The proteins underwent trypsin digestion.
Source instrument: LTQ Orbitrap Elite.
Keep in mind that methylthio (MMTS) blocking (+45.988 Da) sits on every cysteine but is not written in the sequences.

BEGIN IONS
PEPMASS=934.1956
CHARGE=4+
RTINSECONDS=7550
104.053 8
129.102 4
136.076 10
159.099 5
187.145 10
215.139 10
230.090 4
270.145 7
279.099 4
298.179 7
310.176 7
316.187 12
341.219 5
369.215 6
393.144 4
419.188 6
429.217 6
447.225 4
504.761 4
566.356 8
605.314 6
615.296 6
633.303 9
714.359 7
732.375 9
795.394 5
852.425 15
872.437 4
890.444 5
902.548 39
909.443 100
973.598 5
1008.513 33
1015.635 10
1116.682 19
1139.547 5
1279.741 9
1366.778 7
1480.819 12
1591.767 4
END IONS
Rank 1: TLTMWVGTPEGGILHFPTYTYEN[Deamidated]MVGGGNANLYK as its M+1 isotope
Certainty: very weak
Alternatives: TLTMWVGTPEGGILHFPTYTYENMVGGGNAN[Deamidated]LYK as its M+1 isotope (very weak); TLTMWVGTPEGGILHFPTYTYENMVGGGN[Deamidated]ANLYK as its M+1 isotope (very weak)
Peaks accounted for for the first candidate: y_2 at 310.176, b_2 at 215.139, b_3 at 316.187, b_4 at 447.225, b_5 at 633.303, b_6 at 732.375, b_8 at 890.444, y_1-H2O at 129.102, b_3-H2O at 298.179, b_4-H2O at 429.217, b_5-H2O at 615.296, b_6-H2O at 714.359, b_8-H2O at 872.437, a_2 at 187.145, a_5 at 605.314, internal GGIL at 341.219, imm M at 104.053, imm Y at 136.076